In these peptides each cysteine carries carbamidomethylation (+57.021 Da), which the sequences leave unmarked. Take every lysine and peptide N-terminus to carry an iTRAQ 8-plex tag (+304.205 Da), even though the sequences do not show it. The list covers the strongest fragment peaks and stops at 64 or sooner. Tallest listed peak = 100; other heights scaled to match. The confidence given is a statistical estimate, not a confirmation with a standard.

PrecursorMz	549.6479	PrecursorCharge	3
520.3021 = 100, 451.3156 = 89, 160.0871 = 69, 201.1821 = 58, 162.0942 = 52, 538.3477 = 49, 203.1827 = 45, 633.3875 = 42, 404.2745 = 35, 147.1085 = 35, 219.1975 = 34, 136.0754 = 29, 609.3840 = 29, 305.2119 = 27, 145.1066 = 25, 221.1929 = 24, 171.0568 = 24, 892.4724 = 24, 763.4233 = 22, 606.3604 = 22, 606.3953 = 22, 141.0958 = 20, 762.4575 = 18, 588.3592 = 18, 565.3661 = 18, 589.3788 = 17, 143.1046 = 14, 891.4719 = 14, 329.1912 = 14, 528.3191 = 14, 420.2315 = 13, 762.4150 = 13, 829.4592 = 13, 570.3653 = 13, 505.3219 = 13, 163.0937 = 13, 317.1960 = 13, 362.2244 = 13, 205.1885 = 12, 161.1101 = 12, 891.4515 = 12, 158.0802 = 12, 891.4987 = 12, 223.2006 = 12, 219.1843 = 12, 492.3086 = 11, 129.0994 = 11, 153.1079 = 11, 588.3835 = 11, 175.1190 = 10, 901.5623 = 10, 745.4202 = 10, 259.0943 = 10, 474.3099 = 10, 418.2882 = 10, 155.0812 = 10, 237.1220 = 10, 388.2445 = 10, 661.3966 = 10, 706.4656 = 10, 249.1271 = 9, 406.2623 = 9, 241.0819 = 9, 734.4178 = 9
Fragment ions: 305.2119: cleaved tag | 406.2623: b1 | 451.3156: y1 | 492.3086: a2 | 520.3021: b2 | 538.3477: y2 | 609.3840: y3 | 633.3875: b3 | 762.4150: b4 | 891.4719: b5
Plausible peptides:
1) TNLEEFASK [firm, 99%]
Theoretical neutral mass: 1645.9137 Da
Precursor error: +5.0 ppm
Explained intensity: 28%
Bond coverage: 8 of 8
Protein: Vacuolar-sorting protein SNF8 (Snf8, Q9CZ28)
Position in protein: 45-53
Organism: Mus musculus

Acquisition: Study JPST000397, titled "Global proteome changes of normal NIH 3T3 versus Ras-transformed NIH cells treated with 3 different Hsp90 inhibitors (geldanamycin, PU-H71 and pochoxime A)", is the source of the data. The sample derives from Mus musculus. The proteins were cleaved with trypsin. Measured on TripleTOF 5600.